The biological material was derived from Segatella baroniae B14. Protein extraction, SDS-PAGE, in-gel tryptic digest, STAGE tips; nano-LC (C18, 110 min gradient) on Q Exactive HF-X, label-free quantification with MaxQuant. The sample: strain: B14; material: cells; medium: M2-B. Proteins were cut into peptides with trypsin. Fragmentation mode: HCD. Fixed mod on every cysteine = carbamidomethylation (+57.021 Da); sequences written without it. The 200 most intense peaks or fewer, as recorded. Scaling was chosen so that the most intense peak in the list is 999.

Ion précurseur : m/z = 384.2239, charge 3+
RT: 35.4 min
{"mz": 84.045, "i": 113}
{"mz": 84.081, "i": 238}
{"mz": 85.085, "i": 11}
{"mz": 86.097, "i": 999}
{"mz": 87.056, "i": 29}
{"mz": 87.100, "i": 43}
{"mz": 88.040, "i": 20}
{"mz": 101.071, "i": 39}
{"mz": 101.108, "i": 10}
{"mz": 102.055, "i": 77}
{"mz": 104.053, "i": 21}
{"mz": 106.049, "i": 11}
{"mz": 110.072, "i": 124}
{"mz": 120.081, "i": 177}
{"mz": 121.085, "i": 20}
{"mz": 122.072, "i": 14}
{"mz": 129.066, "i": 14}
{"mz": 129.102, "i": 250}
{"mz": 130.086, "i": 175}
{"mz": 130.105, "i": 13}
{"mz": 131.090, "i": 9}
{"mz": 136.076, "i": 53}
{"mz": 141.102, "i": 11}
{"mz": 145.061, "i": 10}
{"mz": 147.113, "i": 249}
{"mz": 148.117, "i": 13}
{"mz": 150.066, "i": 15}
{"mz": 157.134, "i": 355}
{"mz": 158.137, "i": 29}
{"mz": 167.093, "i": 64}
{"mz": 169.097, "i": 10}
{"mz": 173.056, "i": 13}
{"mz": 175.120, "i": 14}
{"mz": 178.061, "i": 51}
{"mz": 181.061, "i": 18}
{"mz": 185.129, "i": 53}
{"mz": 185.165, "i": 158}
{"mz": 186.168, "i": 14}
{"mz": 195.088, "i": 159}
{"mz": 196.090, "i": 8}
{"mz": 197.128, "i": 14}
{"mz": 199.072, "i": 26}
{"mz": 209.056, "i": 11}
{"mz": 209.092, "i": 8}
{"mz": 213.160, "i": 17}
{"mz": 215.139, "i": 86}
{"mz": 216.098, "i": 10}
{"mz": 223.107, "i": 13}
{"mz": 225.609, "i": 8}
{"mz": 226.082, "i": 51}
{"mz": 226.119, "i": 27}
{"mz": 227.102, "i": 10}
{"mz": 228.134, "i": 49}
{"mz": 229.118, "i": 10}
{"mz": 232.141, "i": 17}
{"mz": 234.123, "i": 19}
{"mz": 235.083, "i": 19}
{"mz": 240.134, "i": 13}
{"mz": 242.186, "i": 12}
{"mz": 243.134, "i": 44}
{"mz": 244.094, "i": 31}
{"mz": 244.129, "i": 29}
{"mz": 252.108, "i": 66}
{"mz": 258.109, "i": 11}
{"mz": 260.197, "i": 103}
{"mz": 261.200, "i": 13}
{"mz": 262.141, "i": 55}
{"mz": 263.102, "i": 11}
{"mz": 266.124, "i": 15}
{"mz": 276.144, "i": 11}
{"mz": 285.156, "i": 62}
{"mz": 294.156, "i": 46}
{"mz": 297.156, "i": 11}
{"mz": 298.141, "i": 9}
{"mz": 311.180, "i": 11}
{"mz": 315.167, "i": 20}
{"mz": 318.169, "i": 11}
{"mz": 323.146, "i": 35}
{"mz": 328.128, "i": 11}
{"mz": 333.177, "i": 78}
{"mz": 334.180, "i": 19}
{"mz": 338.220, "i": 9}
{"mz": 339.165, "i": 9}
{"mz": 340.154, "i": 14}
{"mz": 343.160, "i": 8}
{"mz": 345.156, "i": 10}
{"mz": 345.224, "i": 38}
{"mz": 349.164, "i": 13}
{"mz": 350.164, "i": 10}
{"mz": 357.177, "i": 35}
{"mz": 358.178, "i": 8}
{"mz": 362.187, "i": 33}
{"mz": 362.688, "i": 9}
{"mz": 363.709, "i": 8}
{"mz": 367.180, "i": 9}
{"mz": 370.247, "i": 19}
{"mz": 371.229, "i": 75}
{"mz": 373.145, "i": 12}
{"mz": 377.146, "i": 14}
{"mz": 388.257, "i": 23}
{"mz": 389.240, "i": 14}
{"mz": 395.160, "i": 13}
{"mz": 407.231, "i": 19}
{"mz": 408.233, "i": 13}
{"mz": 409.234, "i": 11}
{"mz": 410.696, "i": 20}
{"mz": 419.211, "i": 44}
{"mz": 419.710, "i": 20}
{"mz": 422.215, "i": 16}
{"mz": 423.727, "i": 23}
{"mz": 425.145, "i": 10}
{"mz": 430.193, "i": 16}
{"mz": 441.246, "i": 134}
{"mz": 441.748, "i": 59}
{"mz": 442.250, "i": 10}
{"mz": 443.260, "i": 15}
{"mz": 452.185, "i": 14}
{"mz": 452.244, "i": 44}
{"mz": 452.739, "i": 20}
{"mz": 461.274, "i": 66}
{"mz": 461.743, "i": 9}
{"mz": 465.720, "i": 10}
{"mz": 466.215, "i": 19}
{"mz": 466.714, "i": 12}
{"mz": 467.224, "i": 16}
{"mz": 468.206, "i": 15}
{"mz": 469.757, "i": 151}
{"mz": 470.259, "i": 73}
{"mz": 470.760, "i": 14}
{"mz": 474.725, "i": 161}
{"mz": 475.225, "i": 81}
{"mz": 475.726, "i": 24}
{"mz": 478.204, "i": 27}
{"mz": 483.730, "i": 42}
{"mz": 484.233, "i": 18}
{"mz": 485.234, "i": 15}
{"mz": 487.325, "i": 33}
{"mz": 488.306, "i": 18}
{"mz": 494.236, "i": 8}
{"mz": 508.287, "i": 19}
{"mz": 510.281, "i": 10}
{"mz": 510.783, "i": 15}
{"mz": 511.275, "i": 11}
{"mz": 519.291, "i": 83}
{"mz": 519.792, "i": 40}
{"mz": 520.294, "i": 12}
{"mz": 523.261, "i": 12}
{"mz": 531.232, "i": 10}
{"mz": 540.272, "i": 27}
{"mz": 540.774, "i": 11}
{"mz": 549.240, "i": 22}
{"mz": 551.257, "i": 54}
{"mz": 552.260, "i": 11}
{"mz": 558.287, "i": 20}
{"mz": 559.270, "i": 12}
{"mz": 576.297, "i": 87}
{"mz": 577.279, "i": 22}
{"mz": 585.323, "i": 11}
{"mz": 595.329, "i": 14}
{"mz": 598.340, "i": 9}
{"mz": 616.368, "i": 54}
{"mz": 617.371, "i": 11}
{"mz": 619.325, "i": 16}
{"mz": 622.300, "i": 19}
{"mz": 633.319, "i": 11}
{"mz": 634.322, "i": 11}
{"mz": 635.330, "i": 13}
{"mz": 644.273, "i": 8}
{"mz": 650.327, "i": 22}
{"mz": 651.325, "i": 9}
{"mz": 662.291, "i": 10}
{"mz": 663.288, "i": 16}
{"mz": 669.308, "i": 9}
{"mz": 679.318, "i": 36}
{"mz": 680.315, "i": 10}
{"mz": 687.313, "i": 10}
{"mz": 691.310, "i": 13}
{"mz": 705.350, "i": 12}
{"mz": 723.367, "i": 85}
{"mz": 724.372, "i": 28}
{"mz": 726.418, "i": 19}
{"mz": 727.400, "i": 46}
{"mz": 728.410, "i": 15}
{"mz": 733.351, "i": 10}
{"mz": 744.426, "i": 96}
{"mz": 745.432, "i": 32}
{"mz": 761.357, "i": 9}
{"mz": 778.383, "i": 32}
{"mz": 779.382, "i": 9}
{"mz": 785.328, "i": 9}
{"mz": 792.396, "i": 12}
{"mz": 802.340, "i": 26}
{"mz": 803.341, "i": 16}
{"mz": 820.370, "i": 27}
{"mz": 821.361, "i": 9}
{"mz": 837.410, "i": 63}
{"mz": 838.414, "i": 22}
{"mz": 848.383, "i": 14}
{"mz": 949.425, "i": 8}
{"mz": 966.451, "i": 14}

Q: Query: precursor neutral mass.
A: Taking the proton mass 1.00728 off the m/z and then multiplying by 3 gives 1149.650 Da.

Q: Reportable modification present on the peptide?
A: No reportable modification.

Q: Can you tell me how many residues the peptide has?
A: Residues: 10.

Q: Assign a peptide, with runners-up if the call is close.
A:
#1 LVGHQEVQIK | almost certain, 99%

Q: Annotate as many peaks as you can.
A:
86.097 → Imm-L/I
129.102 → y1-H2O
147.113 → y1
84.081 → Imm-K-NH3
130.086 → y1-NH3
185.165 → a2
469.757 → y8++
441.246 → y7++
110.072 → Imm-H
84.045 → Imm-E-H2O
260.197 → y2
744.426 → y6
519.291 → y9++
102.055 → Imm-E
371.229 → y3-NH3
470.259 → internal EVQI
441.748 → y7++ iso1
616.368 → y5
294.156 → internal VGH
727.400 → y6-NH3
87.100 → Imm-L/I iso1
519.792 → y9++ iso1
101.071 → Imm-Q
323.146 → internal GHQ
357.177 → internal QEV
487.325 → y4
745.432 → y6 iso1
388.257 → y3
726.418 → y6-H2O
370.247 → y3-H2O
213.160 → b2
422.215 → internal VGHQ
485.234 → internal QEVQ
510.783 → y9-NH3++
728.410 → y6-NH3 iso1
186.168 → a2 iso1
148.117 → y1 iso1
130.105 → y1-H2O iso1
261.200 → y2 iso1
520.294 → y9++ iso2
242.186 → a3
617.371 → y5 iso1
85.085 → Imm-K-NH3 iso1
442.250 → y7++ iso2
510.281 → y9-H2O++
101.108 → Imm-K
339.165 → internal QEV-H2O
131.090 → y1-NH3 iso1
358.178 → internal QEV iso1
363.709 → y6-H2O++
494.236 → internal HQEV
Further peaks fit a co-eluting peptide: ALENFDKADK [z=3] - b2 185.129, y2 262.141, y3 333.177, y4 461.274, y5 576.297, y6 723.367, y7 837.410, y8 966.451